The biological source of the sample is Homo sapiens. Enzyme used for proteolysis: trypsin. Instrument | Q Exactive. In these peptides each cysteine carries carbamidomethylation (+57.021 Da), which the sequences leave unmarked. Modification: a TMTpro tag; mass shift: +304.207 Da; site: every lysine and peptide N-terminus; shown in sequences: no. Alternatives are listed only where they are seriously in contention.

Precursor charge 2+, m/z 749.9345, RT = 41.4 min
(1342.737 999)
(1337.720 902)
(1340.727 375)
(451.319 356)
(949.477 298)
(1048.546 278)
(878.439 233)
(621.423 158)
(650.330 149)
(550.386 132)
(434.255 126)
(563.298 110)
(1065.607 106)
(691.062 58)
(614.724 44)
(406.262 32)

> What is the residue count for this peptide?
Residue count: 8.

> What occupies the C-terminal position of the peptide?
K, lysine.

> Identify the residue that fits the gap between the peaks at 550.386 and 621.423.
Between the peaks lies a gap of 71.037, matching alanine (A), for which the residue mass is 71.037.

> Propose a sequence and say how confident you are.
EESVEAVK (99%)

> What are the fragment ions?
406.262 -> a(1) | 434.255 -> b(1) | 451.319 -> y(1) | 550.386 -> y(2) | 563.298 -> b(2) | 621.423 -> y(3) | 650.330 -> b(3) | 878.439 -> b(5) | 949.477 -> b(6) | 1048.546 -> b(7) | 1065.607 -> y(7)

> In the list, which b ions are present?
b1, b2, b3, b5, b6 and b7.

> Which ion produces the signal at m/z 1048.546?
The peak at m/z 1048.546 is b(7): the first 7 residues (EESVEAV), charge 1+.

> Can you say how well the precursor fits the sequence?
Theoretical m/z 749.9341; mass error +0.6 ppm.

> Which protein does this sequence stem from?
Nestin (NES, P48681), residues 812 to 819.